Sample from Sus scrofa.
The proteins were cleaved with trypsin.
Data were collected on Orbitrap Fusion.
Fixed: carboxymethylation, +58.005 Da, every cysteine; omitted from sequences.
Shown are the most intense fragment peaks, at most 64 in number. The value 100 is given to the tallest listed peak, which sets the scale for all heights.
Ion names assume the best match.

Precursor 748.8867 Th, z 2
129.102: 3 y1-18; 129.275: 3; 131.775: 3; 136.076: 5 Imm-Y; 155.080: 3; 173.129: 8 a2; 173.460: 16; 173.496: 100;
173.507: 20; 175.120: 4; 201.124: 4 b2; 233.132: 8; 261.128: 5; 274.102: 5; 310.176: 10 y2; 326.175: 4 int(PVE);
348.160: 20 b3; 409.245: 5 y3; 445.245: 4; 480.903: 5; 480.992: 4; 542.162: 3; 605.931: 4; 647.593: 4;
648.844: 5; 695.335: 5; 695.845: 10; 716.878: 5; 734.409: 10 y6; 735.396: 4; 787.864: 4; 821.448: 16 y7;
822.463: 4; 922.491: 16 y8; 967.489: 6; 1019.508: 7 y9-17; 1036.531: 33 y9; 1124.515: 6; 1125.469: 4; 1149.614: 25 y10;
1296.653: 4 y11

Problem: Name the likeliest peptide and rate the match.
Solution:
1. SLM(ox)INTSPVEVYK: 99%

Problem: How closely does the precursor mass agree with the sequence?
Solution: Calculation gives m/z 748.8869, hence an error of -0.3 ppm.

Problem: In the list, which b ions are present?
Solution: b2 and b3.